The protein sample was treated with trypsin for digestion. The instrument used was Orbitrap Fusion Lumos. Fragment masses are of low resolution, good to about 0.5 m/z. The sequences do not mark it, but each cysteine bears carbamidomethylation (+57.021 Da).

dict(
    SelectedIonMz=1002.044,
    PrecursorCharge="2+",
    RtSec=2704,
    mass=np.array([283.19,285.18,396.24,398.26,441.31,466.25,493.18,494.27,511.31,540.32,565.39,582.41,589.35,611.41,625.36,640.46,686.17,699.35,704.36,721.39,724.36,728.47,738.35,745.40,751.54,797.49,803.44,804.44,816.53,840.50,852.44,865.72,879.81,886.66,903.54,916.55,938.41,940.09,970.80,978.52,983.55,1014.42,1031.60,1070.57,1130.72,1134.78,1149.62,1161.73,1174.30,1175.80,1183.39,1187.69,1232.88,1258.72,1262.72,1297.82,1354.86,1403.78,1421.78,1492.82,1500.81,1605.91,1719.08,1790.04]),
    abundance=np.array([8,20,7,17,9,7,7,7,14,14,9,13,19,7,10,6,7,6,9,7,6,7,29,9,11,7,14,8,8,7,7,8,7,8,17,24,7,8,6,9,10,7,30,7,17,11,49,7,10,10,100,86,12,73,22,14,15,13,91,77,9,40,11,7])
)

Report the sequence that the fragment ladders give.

For the precursor at m/z 1002.044 in charge state 2+, the neutral mass is 2002.073 Da.

y series (read from the C-terminus; start 19.018, water plus a proton):
y 589.35: +570.33 = a gap, left open
y 704.36: +115.01 = D
y 803.44: +99.08 = V
y 916.55: +113.11 = L/I
y 1031.60: +115.05 = D
y 1130.72: +99.12 = V
y 1187.69: +56.97 = G
y 1258.72: +71.03 = A
y 1421.78: +163.06 = Y
y 1492.82: +71.04 = A
y 1605.91: +113.09 = L/I
y 1719.08: +113.17 = L/I
y 1790.04: +70.96 = A
MH+ - last y ion: 213.04 = a gap that may be G + R, or N + V (this step gives no order)

Reading from the N-terminal end, the b series starts at a proton (1.007):
b 285.18: +284.17 = a gap that may be F + H, or H + M(+15.99), or K/Q + R (this step gives no order)
b 398.26: +113.08 = L/I
b 511.31: +113.05 = L/I
b 582.41: +71.10 = A
b 745.40: +162.99 = Y
b 816.53: +71.13 = A

Putting the steps together: <213.04>ALLAYAGVDLVD<570.33>. This is not a full sequence. Read L as L or I.

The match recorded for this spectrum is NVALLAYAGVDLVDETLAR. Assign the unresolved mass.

213.04 Da is NV, whose residues add up to 213.111.
570.33 Da is ETLAR, whose residues add up to 570.313.
The peptide's calculated mass is 2002.074 Da.

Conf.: 99%
Fragment assignments:
* 589.35 = y5
* 704.36 = y6
* 803.44 = y7
* 916.55 = y8
* 1031.60 = y9
* 1130.72 = y10
* 1187.69 = y11
* 1258.72 = y12
* 1421.78 = y13
* 1492.82 = y14
* 1605.91 = y15
* 1719.08 = y16
* 1790.04 = y17
* 285.18 = b3
* 398.26 = b4
* 511.31 = b5
* 582.41 = b6
* 745.40 = b7
* 816.53 = b8
* 1014.42 = y9-NH3
* 1403.78 = y13-H2O
* 886.66 = y17-H2O^2
* 494.27 = b5-NH3
* 565.39 = b6-NH3
* 728.47 = b7-NH3
* 1070.57 = b11-NH3
* 804.44 = y7 isotope